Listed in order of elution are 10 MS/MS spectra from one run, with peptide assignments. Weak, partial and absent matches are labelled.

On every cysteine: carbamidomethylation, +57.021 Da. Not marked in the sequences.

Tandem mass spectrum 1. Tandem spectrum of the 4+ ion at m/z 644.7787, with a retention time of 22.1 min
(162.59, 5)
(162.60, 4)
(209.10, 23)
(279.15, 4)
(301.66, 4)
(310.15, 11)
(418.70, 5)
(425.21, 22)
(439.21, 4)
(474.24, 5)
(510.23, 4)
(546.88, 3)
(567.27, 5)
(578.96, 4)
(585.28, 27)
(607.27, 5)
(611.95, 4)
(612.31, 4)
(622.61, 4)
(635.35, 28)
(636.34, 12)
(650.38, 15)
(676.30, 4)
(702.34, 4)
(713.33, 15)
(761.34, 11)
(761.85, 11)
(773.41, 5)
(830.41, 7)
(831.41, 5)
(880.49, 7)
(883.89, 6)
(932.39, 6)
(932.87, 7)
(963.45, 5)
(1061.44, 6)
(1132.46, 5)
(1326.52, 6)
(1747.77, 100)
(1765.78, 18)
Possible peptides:
- AHTFQQPES(ph)SHHQN(deam)GSSPIYSR [favoured, 80%]
- AHTFQQPES(ph)SHHQ(deam)NGSSPIYSR [outside chance, 5%]
- something unlisted [outside chance, 15%]
Observed mass: 2575.086 Da
Fragment annotation (top candidate): 425.21 y3 +YSR; 635.35 y5 +PI; 932.39 y16++; 209.10 b2 +AH; 310.15 b3 +T; 585.28 b5 +FQ; 713.33 b6 +Q; 963.45 y9-H2O; 1765.78 y16-H3PO4; 439.21 b4-H2O; 567.27 b5-H2O

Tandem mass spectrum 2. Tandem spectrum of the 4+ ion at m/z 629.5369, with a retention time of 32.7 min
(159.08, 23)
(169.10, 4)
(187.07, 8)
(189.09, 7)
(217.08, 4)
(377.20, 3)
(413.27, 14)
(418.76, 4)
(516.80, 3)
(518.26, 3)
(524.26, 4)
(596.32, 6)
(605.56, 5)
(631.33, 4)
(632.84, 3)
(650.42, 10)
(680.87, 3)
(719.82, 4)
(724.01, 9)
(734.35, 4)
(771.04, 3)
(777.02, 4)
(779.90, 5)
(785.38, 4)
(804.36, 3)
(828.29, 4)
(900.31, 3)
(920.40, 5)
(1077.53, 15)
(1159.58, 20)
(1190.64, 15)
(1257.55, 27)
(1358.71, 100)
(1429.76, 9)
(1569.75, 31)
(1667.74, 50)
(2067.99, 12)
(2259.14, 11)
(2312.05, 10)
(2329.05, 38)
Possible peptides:
- DACTHQN(deam)EEAPALSQKEDITEK [probable, 85%]
- DACTHQ(deam)NEEAPALSQKEDITEK [outside chance, 10%]
PTMs: deamidation on N7; Bond coverage: 11 of 21; Observed mass: 2514.118 Da
Fragment annotation (top candidate): 377.20 y3 +TEK; 734.35 y6 +EDI; 1077.53 y9 +SQK; 1190.64 y10 +L; 631.33 y11++ +A; 1358.71 y12 +P; 1429.76 y13 +A; 779.90 y14++ +E; 2067.99 y18; 2329.05 y20 +CT; 777.02 y20+++; 187.07 b2 +DA; 828.29 b7; 2312.05 y20-NH3; 159.08 a2; 169.10 int. AP

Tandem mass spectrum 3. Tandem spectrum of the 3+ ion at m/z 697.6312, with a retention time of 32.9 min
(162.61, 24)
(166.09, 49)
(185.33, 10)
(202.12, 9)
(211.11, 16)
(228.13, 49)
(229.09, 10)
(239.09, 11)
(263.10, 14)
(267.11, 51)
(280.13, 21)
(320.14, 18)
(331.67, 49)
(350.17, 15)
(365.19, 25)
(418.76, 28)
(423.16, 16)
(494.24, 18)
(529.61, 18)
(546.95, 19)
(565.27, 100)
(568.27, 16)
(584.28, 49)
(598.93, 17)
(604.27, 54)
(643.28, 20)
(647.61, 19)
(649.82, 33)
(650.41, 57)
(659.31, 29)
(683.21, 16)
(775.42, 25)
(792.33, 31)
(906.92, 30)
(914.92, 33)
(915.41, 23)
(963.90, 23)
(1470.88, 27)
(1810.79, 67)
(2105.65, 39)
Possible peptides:
- VQHEAPLSS(ph)KEHDDGTNF [uncertain, 50%]
- VQHEAPLS(ph)SKEHDDGTNF [outside chance, 30%]
- VQHEAPLSSKEHDDGT(ph)NF [outside chance, 10%]
Observed mass: 2089.872 Da
Fragment annotation (top candidate): 166.09 y1 +F; 280.13 y2 +N; 228.13 b2 +VQ; 365.19 b3 +H; 494.24 b4 +E; 565.27 b5 +A; 331.67 b6++ +P; 775.42 b7 +L; 263.10 y2-NH3; 211.11 b2-NH3

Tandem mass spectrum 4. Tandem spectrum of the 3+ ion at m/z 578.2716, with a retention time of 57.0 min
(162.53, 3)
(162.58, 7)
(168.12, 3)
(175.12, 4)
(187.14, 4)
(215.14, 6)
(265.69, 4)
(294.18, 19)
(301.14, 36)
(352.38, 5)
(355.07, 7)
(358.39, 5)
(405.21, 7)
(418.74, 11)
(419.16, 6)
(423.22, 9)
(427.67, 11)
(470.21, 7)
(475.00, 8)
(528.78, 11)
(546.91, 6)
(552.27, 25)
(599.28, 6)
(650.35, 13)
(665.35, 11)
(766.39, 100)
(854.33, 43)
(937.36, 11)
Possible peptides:
- DKDHNDEITLEEFK [probable, 90%]
PTMs: none; Bond coverage: 6 of 13; Observed mass: 1731.793 Da
Fragment annotation: 294.18 y2 +FK; 423.22 y3 +E; 552.27 y4 +E; 665.35 y5 +L; 766.39 y6 +T; 854.33 b7; 427.67 b7++; 405.21 y3-H2O; 419.16 b7-NH3++; 187.14 int. IT-CO; 215.14 int. IT

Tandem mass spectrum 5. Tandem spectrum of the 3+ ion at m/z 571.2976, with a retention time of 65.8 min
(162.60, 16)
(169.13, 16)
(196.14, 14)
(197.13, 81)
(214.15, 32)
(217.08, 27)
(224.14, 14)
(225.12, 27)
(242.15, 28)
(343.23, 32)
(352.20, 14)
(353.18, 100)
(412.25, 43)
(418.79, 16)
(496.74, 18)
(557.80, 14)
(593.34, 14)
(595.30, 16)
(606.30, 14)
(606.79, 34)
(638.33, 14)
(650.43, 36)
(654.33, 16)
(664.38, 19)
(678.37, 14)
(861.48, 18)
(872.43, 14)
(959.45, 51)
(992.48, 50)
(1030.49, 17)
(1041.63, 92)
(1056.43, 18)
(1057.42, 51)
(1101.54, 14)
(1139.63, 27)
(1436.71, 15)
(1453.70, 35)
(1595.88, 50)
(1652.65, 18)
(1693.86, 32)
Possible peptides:
- QLQLQAASSFKS(ph)PVK [secure, 99%]
PTMs: phosphorylation on S12; Bond coverage: 7 of 14; Observed mass: 1710.871 Da
Fragment annotation: 343.23 y3 +PVK; 638.33 y5 +KS(ph); 872.43 y7 +SF; 959.45 y8 +S; 1030.49 y9 +A; 1101.54 y10 +A; 242.15 b2 +QL; 412.25 y4-H3PO4; 861.48 y8-H3PO4; 606.30 y11-H2O++; 606.79 y11-NH3++; 1453.70 y13-NH3; 224.14 b2-H2O; 225.12 b2-NH3; 352.20 b3-H2O; 353.18 b3-NH3; 593.34 b5-H2O; 664.38 b6-H2O; 214.15 a2; 169.13 int. PV-CO; 197.13 int. PV

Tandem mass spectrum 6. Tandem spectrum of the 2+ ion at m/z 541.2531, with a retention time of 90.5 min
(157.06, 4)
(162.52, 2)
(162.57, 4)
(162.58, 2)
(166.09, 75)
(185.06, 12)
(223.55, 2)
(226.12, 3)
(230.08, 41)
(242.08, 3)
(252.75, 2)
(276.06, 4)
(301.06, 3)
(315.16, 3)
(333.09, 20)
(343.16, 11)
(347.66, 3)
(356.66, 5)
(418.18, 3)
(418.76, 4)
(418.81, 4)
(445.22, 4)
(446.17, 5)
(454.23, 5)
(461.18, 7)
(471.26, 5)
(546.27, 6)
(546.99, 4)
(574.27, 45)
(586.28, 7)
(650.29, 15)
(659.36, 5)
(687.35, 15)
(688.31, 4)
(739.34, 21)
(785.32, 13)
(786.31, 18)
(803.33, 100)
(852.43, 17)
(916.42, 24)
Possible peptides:
- NN(deam)LKDCGLF [uncertain, 50%]
- N(deam)NLKDCGLF [uncertain, 50%]
Observed mass: 1080.492 Da
Fragment annotation (top candidate): 166.09 y1 +F; 739.34 y6; 852.43 y7 +L; 230.08 b2 +NN(deam); 343.16 b3 +L; 471.26 b4 +K; 586.28 b5 +D; 803.33 b7 +CG; 916.42 b8 +L; 454.23 b4-NH3; 785.32 b7-H2O; 786.31 b7-NH3; 315.16 a3; 276.06 int. DC; 333.09 int. DCG; 446.17 int. DCGL; 461.18 int. KDCG

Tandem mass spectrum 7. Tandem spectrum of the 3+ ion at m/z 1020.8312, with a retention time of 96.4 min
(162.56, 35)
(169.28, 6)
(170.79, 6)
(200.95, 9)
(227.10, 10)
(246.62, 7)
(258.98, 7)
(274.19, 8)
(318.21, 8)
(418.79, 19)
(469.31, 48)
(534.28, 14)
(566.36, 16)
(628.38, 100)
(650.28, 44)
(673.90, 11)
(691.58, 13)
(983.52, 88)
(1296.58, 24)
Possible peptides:
- KQVIPPPPPPIEEENDS(ph)EPEEPSGIVR at M+1 [uncertain, 55%]
- something unlisted [uncertain, 45%]
Observed mass: 3059.472 Da (M+1 peak)
Fragment annotation: 274.19 y2 +VR; 628.38 y6; 983.52 y9 +PEE; 469.31 b4; 566.36 b5 +P; 227.10 int. EP

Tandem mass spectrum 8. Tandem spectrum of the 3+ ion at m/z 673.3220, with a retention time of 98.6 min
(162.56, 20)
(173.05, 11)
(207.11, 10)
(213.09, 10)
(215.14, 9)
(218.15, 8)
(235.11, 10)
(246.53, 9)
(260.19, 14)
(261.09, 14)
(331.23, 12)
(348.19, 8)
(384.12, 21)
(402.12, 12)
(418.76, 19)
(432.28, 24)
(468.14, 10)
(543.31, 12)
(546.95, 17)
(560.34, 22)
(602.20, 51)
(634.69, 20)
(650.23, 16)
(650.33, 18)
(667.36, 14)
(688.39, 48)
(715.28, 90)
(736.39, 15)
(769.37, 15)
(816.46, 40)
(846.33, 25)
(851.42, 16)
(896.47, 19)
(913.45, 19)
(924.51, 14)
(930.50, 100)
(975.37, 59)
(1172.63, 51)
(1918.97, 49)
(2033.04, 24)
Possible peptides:
- N(deam)GGGDAEIMELNQQQTALK [secure, 98%]
PTMs: deamidation on N1; Bond coverage: 13 of 18; Observed mass: 2016.944 Da
Fragment annotation: 260.19 y2 +LK; 331.23 y3 +A; 432.28 y4 +T; 560.34 y5 +Q; 688.39 y6 +Q; 816.46 y7 +Q; 930.50 y8 +N; 1172.63 y10 +EL; 173.05 b2 +N(deam)G; 402.12 b5 +GGD; 602.20 b7 +AE; 715.28 b8 +I; 846.33 b9 +M; 975.37 b10 +E; 543.31 y5-NH3; 384.12 b5-H2O; 261.09 int. ME

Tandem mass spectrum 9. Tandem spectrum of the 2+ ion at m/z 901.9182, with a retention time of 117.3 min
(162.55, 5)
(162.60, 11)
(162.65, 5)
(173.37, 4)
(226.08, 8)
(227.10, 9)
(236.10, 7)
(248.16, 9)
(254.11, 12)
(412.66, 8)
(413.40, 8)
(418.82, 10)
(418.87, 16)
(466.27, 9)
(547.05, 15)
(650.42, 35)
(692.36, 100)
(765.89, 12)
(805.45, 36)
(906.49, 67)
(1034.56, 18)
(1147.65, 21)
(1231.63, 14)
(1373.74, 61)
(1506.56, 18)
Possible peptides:
- SSSS(ph)PELQTLPEAFTK at M+1 [uncertain, 55%]
- S(ph)SSSPELQTLPEAFTK at M+1 [outside chance, 20%]
- SS(ph)SSPELQTLPEAFTK at M+1 [outside chance, 15%]
- SSS(ph)SPELQTLPEAFTK at M+1 [outside chance, 10%]
Observed mass: 1801.822 Da (M+1 peak)
Fragment annotation (top candidate): 248.16 y2 +TK; 466.27 y4 +AF; 692.36 y6 +PE; 805.45 y7 +L; 906.49 y8 +T; 1034.56 y9 +Q; 1147.65 y10 +L; 1373.74 y12 +PE; 227.10 int. PE

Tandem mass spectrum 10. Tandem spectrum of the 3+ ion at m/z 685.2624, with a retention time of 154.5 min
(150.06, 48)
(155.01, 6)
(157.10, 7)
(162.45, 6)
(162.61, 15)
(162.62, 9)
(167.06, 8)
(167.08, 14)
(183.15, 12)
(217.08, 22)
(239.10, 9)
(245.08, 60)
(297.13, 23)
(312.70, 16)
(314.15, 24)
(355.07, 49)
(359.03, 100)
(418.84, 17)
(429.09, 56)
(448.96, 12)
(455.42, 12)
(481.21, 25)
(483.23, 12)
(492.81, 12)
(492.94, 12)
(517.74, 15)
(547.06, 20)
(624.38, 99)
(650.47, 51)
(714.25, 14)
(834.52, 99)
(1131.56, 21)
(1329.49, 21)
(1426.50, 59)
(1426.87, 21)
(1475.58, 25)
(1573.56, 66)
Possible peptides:
- DELDDERS(ph)QEEFPSFM [probable, 90%]
PTMs: phosphorylation on S8; Bond coverage: 5 of 15; Observed mass: 2052.765 Da
Fragment annotation: 150.06 y1 +M; 297.13 y2 +F; 481.21 y4 +PS; 245.08 b2 +DE; 1426.50 b11; 1573.56 b12 +F; 1475.58 b12-H3PO4; 217.08 a2

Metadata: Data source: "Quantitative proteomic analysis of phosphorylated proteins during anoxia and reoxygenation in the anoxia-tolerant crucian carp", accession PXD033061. The origin of the sample is Carassius carassius. The sample: material: brain; extract: phosphopeptides (TiO2 enrichment). Digestion protease: trypsin. The instrument was Q Exactive.